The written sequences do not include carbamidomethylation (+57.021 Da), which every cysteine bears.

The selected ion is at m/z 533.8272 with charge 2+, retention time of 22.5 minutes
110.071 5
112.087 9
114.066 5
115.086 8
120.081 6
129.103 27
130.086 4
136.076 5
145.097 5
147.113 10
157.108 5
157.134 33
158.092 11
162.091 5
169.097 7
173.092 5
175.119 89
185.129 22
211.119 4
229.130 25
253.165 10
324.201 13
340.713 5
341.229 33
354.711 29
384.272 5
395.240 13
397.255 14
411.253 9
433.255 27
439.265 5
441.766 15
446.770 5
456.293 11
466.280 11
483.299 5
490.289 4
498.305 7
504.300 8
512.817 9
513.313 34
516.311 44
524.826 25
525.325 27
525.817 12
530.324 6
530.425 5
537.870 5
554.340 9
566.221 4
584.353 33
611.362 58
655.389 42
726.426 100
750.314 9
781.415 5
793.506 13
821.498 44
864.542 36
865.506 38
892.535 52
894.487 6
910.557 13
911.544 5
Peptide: ALRAAAGPLAR
Certainty: confident
Chemical formula: C46H83N17O12
Monoisotopic mass: 1065.6407 Da
Backbone bonds with an ion: 10 of 10
Stretches of unproven order: none
Labelled peaks: 112.087 (imm(R-NH3)); 157.108 (y1-H2O); 157.134 (a2); 158.092 (y1-NH3); 175.119 (y1); 185.129 (b2); 229.130 (y2-NH3); 324.201 (b3-NH3); 341.229 (b3); 354.711 (b8(2+)); 395.240 (b4-NH3); 411.253 (b9(2+)); 433.255 (y9-NH3(2+)); 439.265 (y4-NH3); 441.766 (y9(2+)); 446.770 (b10(2+)); 456.293 (y4); 466.280 (b5-NH3); 483.299 (b5); 498.305 (y10(2+)); 513.313 (y5); 524.826 (parent-H2O(2+)); 525.325 (parent-H2O(2+)+i); 554.340 (b6); 584.353 (y6); 611.362 (b7); 655.389 (y7); 726.426 (y8); 793.506 (a9); 821.498 (b9); 864.542 (a10); 865.506 (y9-NH3); 892.535 (b10)

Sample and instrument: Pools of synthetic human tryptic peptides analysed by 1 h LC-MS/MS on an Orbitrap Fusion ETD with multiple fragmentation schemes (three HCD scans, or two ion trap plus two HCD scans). Recorded for this sample: run type: standard. Peptide fragmentation: HCD. These are synthetic peptides, not a digest.